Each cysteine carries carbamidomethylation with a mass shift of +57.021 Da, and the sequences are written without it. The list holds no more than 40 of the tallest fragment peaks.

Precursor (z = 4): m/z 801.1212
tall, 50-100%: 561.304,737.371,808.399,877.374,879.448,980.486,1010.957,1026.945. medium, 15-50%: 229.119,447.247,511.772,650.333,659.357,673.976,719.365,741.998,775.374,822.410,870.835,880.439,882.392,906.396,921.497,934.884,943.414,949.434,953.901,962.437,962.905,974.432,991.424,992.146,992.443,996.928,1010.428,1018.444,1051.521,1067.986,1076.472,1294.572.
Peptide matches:
1) DIKEKLCYVALDFEQEMATAASSSSLEK + a calcium ion in place of two protons (+37.947 Da) (site open) (prob. 90%)
Measured neutral mass: 3200.456 Da
Peaks accounted for: y6 650.333; y7 737.371; y8 808.399; y9 879.448; y10 980.486; y11 1051.521; y16^2 877.374; y17^2 934.884; y18^2 991.424; y19^2 1026.945; y20^2 1076.472; y23^2 1294.572; b2 229.119; b16^3 673.976; y7-H2O 719.365; y19-NH3^2 1018.444

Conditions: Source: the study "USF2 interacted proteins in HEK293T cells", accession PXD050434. The analysed material came from Homo sapiens. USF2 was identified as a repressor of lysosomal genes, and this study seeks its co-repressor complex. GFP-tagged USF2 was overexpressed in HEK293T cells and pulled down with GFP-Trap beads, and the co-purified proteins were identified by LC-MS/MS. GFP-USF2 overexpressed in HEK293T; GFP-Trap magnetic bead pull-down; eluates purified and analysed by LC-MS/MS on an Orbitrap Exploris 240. Experimental condition: strain: HEK293T; material: cells; genotype: overexpression of GFP-USF2; treatment: GFP-Trap pull-down (bait GFP-USF2); extract: GFP-Trap eluate. Peptides were generated by digestion with trypsin. Peptides were fragmented with HCD and the spectra were recorded on Orbitrap Exploris 240.